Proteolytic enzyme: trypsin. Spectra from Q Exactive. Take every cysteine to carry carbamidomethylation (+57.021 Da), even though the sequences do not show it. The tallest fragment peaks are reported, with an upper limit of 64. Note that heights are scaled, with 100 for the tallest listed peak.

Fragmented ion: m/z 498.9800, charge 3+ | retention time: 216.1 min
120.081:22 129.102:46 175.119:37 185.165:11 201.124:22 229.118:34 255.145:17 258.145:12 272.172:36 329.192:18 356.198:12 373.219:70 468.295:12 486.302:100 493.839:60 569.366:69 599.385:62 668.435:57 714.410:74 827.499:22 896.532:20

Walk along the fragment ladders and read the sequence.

Precursor record: m/z 498.9800 | charge 3+ | neutral mass 1493.918 Da.

y series | from C-terminus | start H2O + H+ (19.018):
y1 175.119: +156.101 = R
y2 272.172: +97.053 = P
y3 373.219: +101.047 = T
y4 486.302: +113.083 = L/I
y5 599.385: +113.083 = L/I
y6 714.410: +115.025 = D
y7 827.499: +113.089 = L/I
Spacing between the final y ion and MH+: 667.43 = a stretch of undetermined residues

For the b series, read from the N-terminus and start from a proton (1.007):
b(n) 569.366: +568.359 = a stretch of undetermined residues
b(n) 668.435: +99.069 = V
b(n) 896.532: +228.097 = a gap that may be D + L/I, or E + V, or M + P, or N + N (this step gives no order)

From these steps alone: {568.359}VLDLLTPR. Mass does not tell L from I, so L stands for either.

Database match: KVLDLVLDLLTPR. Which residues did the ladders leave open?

The gap of 568.359 is KVLDL, calculated 568.358.
The whole peptide comes to 1493.918 Da, against 1493.918 measured.

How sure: almost certain, 99%
Marked peaks: y4 at 486.302, y6 at 714.410, y3 at 373.219, b5 at 569.366, y5 at 599.385, b6 at 668.435, y1 at 175.119, y2 at 272.172, LD internal at 229.118, y7 at 827.499, LD-CO internal at 201.124, b8 at 896.532, y2-NH3 at 255.145, y3-NH3 at 356.198, y4-H2O at 468.295